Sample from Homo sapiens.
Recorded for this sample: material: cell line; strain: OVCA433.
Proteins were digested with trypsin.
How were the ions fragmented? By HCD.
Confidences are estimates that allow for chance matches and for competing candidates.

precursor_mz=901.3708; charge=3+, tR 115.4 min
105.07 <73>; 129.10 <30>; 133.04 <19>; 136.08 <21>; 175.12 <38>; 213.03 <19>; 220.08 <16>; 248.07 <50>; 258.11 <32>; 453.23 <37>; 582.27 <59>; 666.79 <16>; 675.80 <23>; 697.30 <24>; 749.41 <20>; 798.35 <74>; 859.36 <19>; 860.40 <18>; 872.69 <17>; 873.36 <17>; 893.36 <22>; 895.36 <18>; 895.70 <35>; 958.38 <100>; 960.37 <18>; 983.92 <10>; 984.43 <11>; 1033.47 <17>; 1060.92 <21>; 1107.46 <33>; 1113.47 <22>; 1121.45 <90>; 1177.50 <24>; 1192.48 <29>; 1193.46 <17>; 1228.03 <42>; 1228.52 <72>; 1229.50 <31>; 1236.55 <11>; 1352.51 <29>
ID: SC(+57.02)TEC(+57.02)VRVDKDC(+57.02)AYC(+57.02)TDEMFR
Estimated probability: 99%
Formula: C107H168N32O40S5; Calculated mass: 2701.0699 Da; Intensity explained: 64%; From protein: Integrin beta-4 (ITGB4, P16144); Measured neutral mass: 2701.091 Da
Annotated peaks:
105.07 <73> = unknown; 129.10 <30> = unknown; 133.04 <19> = imm C(cam); 136.08 <21> = imm Y; 175.12 <38> = y1; 213.03 <19> = unknown; 220.08 <16> = a2; 248.07 <50> = b2; 258.11 <32> = unknown; 453.23 <37> = y3; 582.27 <59> = y4; 666.79 <16> = b11-H2O^2; 675.80 <23> = b11^2; 697.30 <24> = y5; 749.41 <20> = unknown; 798.35 <74> = y6; 859.36 <19> = unknown; 860.40 <18> = unknown; 872.69 <17> = unknown; 873.36 <17> = unknown; 893.36 <22> = b7; 895.36 <18> = p-H2O^3; 895.70 <35> = p-NH3^3; 958.38 <100> = y7; 960.37 <18> = unknown; 983.92 <10> = unknown; 984.43 <11> = unknown; 1033.47 <17> = unknown; 1060.92 <21> = b17^2; 1107.46 <33> = b9; 1113.47 <22> = unknown; 1121.45 <90> = y8; 1177.50 <24> = y18^2; 1192.48 <29> = y9; 1193.46 <17> = unknown; 1228.03 <42> = y19^2; 1228.52 <72> = unknown; 1229.50 <31> = unknown; 1236.55 <11> = unknown; 1352.51 <29> = y10